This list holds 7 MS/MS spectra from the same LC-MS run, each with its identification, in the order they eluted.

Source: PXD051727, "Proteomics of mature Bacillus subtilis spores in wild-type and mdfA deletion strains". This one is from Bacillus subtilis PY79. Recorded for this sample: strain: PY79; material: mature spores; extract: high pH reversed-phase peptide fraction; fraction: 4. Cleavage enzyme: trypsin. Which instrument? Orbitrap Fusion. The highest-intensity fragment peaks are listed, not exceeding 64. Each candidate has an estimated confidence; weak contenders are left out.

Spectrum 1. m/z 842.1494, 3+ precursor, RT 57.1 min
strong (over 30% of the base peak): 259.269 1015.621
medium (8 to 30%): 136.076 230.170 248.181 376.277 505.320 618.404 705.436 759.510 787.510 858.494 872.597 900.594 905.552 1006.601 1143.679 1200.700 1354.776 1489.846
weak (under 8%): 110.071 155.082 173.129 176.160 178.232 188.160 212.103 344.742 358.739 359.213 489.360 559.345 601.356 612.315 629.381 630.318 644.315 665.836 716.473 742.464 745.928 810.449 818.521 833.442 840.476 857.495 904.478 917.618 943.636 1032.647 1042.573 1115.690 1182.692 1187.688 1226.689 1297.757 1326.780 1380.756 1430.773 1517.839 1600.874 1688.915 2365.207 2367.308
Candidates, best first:
  (tmt)-EK(tmt)AIDQGPGYTSISLEK(tmt) as its M+1 isotope, 0.99
Matched peaks: immonium Y (136.076), int. GP (155.082), int. GPG (212.103), whole tag (230.170), b2^2 (358.739), b1 (359.213), y1 (376.277), y2 (505.320), y3 (618.404), y4 (705.436), b2 (716.473), a3 (759.510), b3 (787.510), y5 (818.521), a4 (872.597), b4 (900.594), y6 (905.552), y7 (1006.601), b5 (1015.621), a6 (1115.690), b6 (1143.679), b7-H2O (1182.692), b7 (1200.700), y9 (1226.689), b8 (1297.757), a9 (1326.780), b9 (1354.776), y11 (1380.756), a10 (1489.846), b10 (1517.839), b11-H2O (1600.874)

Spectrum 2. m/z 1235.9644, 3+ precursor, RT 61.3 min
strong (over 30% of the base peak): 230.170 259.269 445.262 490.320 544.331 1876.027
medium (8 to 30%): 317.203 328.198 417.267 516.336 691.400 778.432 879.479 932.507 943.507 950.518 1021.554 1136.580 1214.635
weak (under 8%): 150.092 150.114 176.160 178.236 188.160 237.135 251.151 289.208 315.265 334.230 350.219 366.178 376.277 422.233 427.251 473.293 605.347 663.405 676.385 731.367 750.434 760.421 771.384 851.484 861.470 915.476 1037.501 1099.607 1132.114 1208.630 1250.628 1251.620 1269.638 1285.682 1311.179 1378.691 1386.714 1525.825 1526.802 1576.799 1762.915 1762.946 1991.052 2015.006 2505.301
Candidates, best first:
  (tmt)-SQVFSTAADNQTAVDIHVLQGERPM(ox)SADNK(tmt) as its M+2 isotope, 0.95
Matched peaks: whole tag (230.170), int. HV (237.135), int. IH (251.151), a1 (289.208), b1 (317.203), int. IHV (350.219), int. DIH (366.178), y1 (376.277), a2 (417.267), b2-H2O (427.251), b2 (445.262), y2-NH3 (473.293), y2 (490.320), a3 (516.336), b3 (544.331), y3 (605.347), a4 (663.405), y4 (676.385), b4 (691.400), a5 (750.434), b5-H2O (760.421), b5 (778.432), a6 (851.484), b6-H2O (861.470), b6 (879.479), b7-H2O (932.507), y7-CH4SO (943.507), b7 (950.518), b8 (1021.554), y8-CH4SO (1099.607), b9 (1136.580), b10 (1250.628), y10-CH4SO (1285.682), b11 (1378.691), y14-CH4SO (1762.946), y15-CH4SO (1876.027), y16-CH4SO (1991.052), b17 (2015.006)

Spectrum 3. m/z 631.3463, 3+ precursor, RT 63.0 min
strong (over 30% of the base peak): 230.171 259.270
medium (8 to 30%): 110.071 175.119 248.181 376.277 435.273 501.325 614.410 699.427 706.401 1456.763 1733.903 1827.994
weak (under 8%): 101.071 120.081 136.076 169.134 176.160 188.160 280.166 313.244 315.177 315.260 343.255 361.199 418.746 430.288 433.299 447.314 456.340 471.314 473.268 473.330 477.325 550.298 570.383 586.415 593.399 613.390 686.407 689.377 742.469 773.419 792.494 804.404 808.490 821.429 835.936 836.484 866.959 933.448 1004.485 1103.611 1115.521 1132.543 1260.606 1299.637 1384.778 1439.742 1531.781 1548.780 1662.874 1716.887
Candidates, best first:
  (tmt)-LSAIQQAEDRDLFR as its M+1 isotope, 0.99
Matched peaks: immonium Q (101.071), immonium F (120.081), y1 (175.119), whole tag (230.171), a1 (315.260), b1 (343.255), b2 (430.288), y3 (435.273), a3 (473.330), b3 (501.325), y4 (550.298), a4 (586.415), b4 (614.410), y5-NH3 (689.377), y5 (706.401), b5 (742.469), y6-NH3 (804.404), y6 (821.429), y7-NH3 (933.448), y8-NH3 (1004.485), y9-NH3 (1132.543), y10-NH3 (1260.606), b11-NH3 (1439.742), b11 (1456.763), y13 (1548.780)

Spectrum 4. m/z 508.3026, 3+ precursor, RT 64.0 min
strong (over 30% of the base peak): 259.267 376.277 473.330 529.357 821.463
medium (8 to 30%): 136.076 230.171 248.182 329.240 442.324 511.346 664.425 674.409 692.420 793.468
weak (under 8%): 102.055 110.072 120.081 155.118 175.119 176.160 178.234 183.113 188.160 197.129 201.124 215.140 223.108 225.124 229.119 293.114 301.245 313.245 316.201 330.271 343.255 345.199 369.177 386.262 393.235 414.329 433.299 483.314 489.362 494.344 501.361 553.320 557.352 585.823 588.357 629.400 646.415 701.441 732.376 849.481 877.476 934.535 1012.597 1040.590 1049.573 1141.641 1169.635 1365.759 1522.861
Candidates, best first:
  (tmt)-VLSYELDPK(tmt) as its M+1 isotope, 0.99
Matched peaks: immonium E (102.055), immonium Y (136.076), int. LS-H2O (183.113), int. LS (201.124), int. LD (229.119), whole tag (230.171), int. YE (293.114), a1 (301.245), b1 (329.240), y1 (376.277), a2 (414.329), b2 (442.324), y2 (473.330), a3 (501.361), b3-H2O (511.346), b3 (529.357), y3 (588.357), a4 (664.425), b4-H2O (674.409), b4 (692.420), y4 (701.441), a5 (793.468), b5 (821.463), b7 (1049.573)

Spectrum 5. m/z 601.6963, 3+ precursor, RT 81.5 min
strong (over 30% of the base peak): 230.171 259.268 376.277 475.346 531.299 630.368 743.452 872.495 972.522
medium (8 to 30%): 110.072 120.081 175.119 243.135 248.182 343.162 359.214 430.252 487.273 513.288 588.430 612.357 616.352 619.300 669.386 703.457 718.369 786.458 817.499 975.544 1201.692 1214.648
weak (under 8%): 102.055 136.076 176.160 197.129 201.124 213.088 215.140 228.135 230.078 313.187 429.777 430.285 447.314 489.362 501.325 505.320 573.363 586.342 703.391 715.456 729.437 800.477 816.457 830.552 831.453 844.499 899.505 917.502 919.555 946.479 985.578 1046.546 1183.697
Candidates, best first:
  (tmt)-EATVLELNDLVK(tmt) as its M+1 isotope, 0.99
Matched peaks: immonium E (102.055), int. TV (201.124), int. LE-CO (215.140), int. LN (228.135), int. ND (230.078), whole tag (230.171), int. LE (243.135), int. LND (343.162), b1 (359.214), y1 (376.277), b2 (430.252), y2 (475.346), b3-H2O (513.288), b3 (531.299), y3 (588.430), b4-H2O (612.357), b4 (630.368), y4 (703.457), a5 (715.456), b5 (743.452), y5-NH3 (800.477), y5 (817.499), a6 (844.499), b6 (872.495), b7 (985.578), b9 (1214.648)

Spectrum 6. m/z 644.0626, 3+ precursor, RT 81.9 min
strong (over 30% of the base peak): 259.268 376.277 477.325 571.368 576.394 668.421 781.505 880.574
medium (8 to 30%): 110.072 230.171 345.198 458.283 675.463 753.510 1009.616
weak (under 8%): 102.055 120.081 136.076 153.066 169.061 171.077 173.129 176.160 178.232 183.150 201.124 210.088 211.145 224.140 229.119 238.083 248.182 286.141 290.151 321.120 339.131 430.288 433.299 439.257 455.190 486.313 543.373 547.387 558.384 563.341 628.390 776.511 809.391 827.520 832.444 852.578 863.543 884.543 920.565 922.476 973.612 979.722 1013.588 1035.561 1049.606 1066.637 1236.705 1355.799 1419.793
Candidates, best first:
  (tmt)-DILPIVEGSTVVTK(tmt) as its M+1 isotope, 0.99
Matched peaks: immonium E (102.055), int. TV-CO (173.129), int. LP-CO (183.150), int. TV (201.124), int. LP (211.145), int. VE (229.119), whole tag (230.171), int. VEG (286.141), b1 (345.198), y1 (376.277), a2 (430.288), int. PIVE (439.257), b2 (458.283), y2 (477.325), a3 (543.373), y3-H2O (558.384), b3 (571.368), y3 (576.394), b4 (668.421), y4 (675.463), a5 (753.510), y5 (776.511), b5 (781.505), a6 (852.578), y6 (863.543), b6 (880.574), y7 (920.565), b7 (1009.616), y8 (1049.606), b8 (1066.637), b10-H2O (1236.705)

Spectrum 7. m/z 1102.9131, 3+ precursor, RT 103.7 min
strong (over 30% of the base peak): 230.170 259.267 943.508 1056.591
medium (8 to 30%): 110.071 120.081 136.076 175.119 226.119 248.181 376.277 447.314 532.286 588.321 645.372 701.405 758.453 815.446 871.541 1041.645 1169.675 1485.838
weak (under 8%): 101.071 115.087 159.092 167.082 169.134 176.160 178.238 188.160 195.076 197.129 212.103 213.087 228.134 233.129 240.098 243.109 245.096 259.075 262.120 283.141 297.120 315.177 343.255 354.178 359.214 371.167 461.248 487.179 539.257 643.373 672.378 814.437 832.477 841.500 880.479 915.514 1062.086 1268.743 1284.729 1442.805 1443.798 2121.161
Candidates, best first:
  (tmt)-EQTLNQLLVEM(ox)DGFSANEGIIIIAATNR as its M+1 isotope, 0.99
Matched peaks: immonium Q (101.071), immonium F (120.081), y1 (175.119), int. LN (228.134), whole tag (230.170), int. NQ (243.109), b1 (359.214), y4 (461.248), y5 (532.286), b3 (588.321), y6 (645.372), b4 (701.405), y7 (758.453), b5 (815.446), y8 (871.541), a6 (915.514), b6 (943.508), y10 (1041.645), b7 (1056.591), b8 (1169.675), b9 (1268.743), y12 (1284.729), y14 (1442.805), y14 isotope (1443.798)